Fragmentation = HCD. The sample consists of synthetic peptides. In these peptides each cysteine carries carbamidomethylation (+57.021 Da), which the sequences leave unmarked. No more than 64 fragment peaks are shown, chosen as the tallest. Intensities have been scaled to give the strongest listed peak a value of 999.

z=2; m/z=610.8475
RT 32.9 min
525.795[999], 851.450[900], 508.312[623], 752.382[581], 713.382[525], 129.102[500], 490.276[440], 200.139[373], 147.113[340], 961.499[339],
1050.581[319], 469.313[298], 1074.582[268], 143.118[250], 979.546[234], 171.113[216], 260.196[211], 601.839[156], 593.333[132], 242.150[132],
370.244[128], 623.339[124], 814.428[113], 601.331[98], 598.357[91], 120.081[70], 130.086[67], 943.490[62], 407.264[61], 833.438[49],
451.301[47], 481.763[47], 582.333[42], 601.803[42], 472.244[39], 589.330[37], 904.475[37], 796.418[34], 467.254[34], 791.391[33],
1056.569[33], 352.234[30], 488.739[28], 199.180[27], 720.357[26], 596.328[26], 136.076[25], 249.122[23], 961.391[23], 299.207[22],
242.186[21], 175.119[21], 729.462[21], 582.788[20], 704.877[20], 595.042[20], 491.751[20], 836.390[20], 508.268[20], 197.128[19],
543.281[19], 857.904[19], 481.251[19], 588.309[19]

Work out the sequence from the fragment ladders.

Precursor record: m/z 610.8475 | charge 2+ | neutral mass 1219.680 Da.

Starting from water plus a proton (19.018), the y series reads from the C-terminus:
y1 147.113: +128.095 = K
y2 260.196: +113.083 = L/I
y3 407.264: +147.068 = F
y4 508.312: +101.048 = T
y5 623.339: +115.027 = D
y6 752.382: +129.043 = E
y7 851.450: +99.068 = V
y8 979.546: +128.096 = K
y9 1050.581: +71.035 = A
Final y -> MH+: 170.11 = perhaps A + V, or G + L/I (order unknown)

b series from the N-terminal end, starting value H+ (1.007):
b2 171.113: +170.106 = perhaps A + V, or G + L/I (order unknown)
b3 242.150: +71.037 = A
b4 370.244: +128.094 = K
b5 469.313: +99.069 = V
b6 598.357: +129.044 = E
b7 713.382: +115.025 = D
b8 814.428: +101.046 = T
b9 961.499: +147.071 = F
b10 1074.582: +113.083 = L/I
MH+ less water exceeds the last b ion by 128.10, corresponding to K

Partial sequence: {170.106}AKVEDTFLK. Read L as L or I.

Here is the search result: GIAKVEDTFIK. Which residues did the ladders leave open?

170.106 Da is GI, whose residues add up to 170.106.
Calculated mass 1219.681 Da; observed 1219.680 Da.

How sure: secure, 99%
Assignments: 120.081 is immonium F | 129.102 is y1-H2O | 130.086 is y1-NH3 | 143.118 is a2 | 147.113 is y1 | 171.113 is b2 | 200.139 is int. AK | 242.150 is b3 | 242.186 is y2-H2O | 249.122 is int. TF | 260.196 is y2 | 299.207 is int. AKV | 352.234 is b4-H2O | 370.244 is b4 | 407.264 is y3 | 451.301 is b5-H2O | 469.313 is b5 | 472.244 is b9-H2O 2+ | 481.251 is b9 2+ | 481.763 is y8-NH3 2+ | 490.276 is y8 2+ | 508.312 is y4 | 525.795 is y9 2+ | 582.333 is y10 2+ | 598.357 is b6 | 601.839 is precursor-H2O 2+ | 623.339 is y5 | 713.382 is b7 | 752.382 is y6 | 796.418 is b8-H2O | 814.428 is b8 | 833.438 is y7-H2O | 851.450 is y7 | 943.490 is b9-H2O | 961.499 is b9 | 979.546 is y8 | 1050.581 is y9 | 1056.569 is b10-H2O | 1074.582 is b10